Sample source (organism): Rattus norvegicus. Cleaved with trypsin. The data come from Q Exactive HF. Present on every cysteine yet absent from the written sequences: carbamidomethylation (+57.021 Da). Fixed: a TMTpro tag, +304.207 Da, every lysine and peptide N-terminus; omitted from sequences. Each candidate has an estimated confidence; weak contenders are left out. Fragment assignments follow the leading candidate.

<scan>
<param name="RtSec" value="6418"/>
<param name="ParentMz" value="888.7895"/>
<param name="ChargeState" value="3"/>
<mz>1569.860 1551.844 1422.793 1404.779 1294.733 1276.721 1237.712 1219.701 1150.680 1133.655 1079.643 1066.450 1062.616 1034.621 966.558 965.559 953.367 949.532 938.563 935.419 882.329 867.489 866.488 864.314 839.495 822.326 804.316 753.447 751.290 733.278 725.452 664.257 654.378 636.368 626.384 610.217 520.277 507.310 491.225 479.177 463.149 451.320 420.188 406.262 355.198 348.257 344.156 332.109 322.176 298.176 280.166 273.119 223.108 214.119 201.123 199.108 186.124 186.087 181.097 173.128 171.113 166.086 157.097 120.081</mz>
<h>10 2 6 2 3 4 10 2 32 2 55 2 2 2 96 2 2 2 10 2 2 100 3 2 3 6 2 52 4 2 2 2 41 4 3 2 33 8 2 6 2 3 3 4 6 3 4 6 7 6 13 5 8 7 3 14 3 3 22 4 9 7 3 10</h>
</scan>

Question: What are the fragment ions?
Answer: 166.086 (y1 +F), 223.108 (y2 +G), 322.176 (y3 +V), 520.277 (y5 +PT), 406.262 (b1 +T), 507.310 (b2 +T), 654.378 (b3 +F), 753.447 (b4 +V), 867.489 (b5 +N), 966.558 (b6 +V), 1079.643 (b7 +I), 1150.680 (b8 +A), 1237.712 (b9 +S), 1294.733 (b10 +G), 1422.793 (b11 +Q), 1569.860 (b12 +F), 636.368 (b3-H2O), 949.532 (b6-NH3), 1062.616 (b7-NH3), 1133.655 (b8-NH3), 1219.701 (b9-H2O), 1276.721 (b10-H2O), 1404.779 (b11-H2O), 1551.844 (b12-H2O), 626.384 (a3), 725.452 (a4), 839.495 (a5), 938.563 (a6), 157.097 (internal VG), 171.113 (internal PT-CO), 173.128 (internal TV-CO), 181.097 (internal PT-H2O), 186.087 (internal GQ), 186.124 (internal VN-CO), 199.108 (internal PT), 201.123 (internal TV), 214.119 (internal VN), 273.119 (internal SGQ), 280.166 (internal PTV-H2O), 298.176 (internal PTV), 332.109 (internal SED), 344.156 (internal ASGQ), 355.198 (internal PTVG), 420.188 (internal SGQF), 463.149 (internal SEDM), 479.177 (internal FSED), 120.081 (F immonium)

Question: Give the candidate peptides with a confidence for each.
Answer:
  TTFVNVIASGQFSEDMIPTVGF	confident, 99%